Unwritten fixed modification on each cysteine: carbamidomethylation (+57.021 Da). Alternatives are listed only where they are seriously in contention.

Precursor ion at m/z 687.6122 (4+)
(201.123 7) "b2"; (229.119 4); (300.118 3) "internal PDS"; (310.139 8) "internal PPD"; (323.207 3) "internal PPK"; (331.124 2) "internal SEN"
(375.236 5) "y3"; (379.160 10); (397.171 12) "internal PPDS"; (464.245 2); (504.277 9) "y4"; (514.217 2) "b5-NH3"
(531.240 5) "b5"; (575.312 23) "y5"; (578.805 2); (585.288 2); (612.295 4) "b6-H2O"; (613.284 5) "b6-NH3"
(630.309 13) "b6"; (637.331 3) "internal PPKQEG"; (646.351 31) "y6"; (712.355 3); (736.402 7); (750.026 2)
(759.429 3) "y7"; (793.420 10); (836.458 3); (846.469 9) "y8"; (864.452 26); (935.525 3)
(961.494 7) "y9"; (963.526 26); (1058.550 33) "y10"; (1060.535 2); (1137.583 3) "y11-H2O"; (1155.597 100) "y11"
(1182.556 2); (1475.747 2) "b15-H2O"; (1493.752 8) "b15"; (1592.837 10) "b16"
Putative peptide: VTSENVPPKQEGVGAVPPDSLAAESIR (99%)
Mods: none
Elemental formula: C118H195N33O42
Error: +2.2 ppm
Matched intensity: 75%
Cleavages seen: 13 of 26
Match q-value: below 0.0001
From protein: Uncharacterized protein (SMACR_06294, A0A8S9A3K9)
Taxon: Sordaria macrospora
Observed mass: 2746.420 Da
Residues the ladder does not order: V1-T2, S3-N5, P7-A15, S25-R27

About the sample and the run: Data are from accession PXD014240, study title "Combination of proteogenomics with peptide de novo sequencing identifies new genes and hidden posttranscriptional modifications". Sample: Sordaria macrospora. The sample: strain: R19027 (wild type); genotype: wild type; genome: PRJNA391581; material: mycelium; time: 7 days; medium: BMM liquid medium; method: trypsin digestion, pH 8. The proteins underwent trypsin digestion.